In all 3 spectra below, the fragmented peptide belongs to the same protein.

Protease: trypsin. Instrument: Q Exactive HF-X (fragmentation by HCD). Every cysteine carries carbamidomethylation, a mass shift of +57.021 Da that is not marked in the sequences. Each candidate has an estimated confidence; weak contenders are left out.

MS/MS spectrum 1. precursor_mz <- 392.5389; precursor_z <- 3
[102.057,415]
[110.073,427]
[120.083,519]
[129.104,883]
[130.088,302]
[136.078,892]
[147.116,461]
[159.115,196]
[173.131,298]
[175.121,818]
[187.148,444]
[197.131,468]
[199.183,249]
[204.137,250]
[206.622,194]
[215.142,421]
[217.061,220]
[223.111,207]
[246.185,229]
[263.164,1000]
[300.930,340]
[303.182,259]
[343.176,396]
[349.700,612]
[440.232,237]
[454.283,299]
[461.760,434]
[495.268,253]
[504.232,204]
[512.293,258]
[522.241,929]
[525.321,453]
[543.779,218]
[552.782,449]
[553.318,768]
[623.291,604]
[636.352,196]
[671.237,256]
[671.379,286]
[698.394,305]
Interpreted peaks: 175.121 [y1], 522.241 [y4], 623.291 [y5], 495.268 [y8 2+], 552.782 [y9 2+], 343.176 [b3], 440.232 [b4], 553.318 [b5], 504.232 [y4-H2O], 543.779 [y9-H2O 2+], 636.352 [b6-H2O], 525.321 [a5], 102.057 [imm(E)]
Leading candidate: ADRPITESMR
Reliability: almost certain

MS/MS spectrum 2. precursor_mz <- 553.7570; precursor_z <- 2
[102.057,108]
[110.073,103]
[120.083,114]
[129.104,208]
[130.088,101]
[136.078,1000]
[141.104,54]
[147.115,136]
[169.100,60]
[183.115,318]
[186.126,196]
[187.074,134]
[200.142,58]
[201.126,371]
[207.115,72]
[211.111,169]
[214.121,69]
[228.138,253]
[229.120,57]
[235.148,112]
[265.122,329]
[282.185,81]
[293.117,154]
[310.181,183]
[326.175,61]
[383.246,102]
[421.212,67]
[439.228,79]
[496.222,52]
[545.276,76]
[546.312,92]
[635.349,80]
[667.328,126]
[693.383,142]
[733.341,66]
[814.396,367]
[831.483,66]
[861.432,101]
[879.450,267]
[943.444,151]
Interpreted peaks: 439.228 [y3], 667.328 [y5], 814.396 [y6], 943.444 [y7], 293.117 [b2], 265.122 [a2], 102.057 [imm(E)], 120.083 [imm(F)], 136.078 [imm(Y)]
Leading candidate: YEFNNTYR
Reliability: highly likely

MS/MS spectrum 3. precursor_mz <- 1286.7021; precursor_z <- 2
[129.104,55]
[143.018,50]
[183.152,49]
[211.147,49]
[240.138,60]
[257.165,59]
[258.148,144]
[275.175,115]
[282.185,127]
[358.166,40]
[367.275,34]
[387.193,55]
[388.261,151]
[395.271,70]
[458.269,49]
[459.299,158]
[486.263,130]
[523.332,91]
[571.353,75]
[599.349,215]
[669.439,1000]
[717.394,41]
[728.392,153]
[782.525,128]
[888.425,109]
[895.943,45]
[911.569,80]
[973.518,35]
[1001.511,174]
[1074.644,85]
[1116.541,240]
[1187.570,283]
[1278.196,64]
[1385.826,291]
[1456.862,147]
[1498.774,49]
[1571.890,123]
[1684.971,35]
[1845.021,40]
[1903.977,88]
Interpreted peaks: 275.175 [y2], 388.261 [y3], 459.299 [y4], 669.439 [y6], 782.525 [y7], 911.569 [y8], 1074.644 [y9], 1385.826 [y12], 1456.862 [y13], 1571.890 [y14], 1684.971 [y15], 1845.021 [y16], 258.148 [b2], 387.193 [b3], 486.263 [b4], 599.349 [b5], 728.392 [b6], 888.425 [b7], 1001.511 [b8], 1116.541 [b9], 1187.570 [b10], 1498.774 [b13], 895.943 [b15 2+], 1903.977 [b16], 129.104 [y1-H2O], 257.165 [y2-H2O], 240.138 [b2-H2O], 458.269 [a4], 571.353 [a5], 973.518 [a8], 1278.196 [p-NH3 2+], 183.152 [internal-IP-CO], 211.147 [internal-IP], 282.185 [internal-PLA], 358.166 [internal-EEV], 395.271 [internal-IPLA], 523.332 [internal-PLALQ], 717.394 [internal-PTLYEI]
Leading candidate: KEEVIECIDAPTLYEIPLALQK
Reliability: almost certain

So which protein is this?
CTP synthase (pyrG, A0A1D2JY35, Brochothrix thermosphacta).

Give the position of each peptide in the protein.
ADRPITESMR (213-222), KEEVIECIDAPTLYEIPLALQK (233-254), YEFNNTYR (464-471).

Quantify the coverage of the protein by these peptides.
40/533 residues (8%).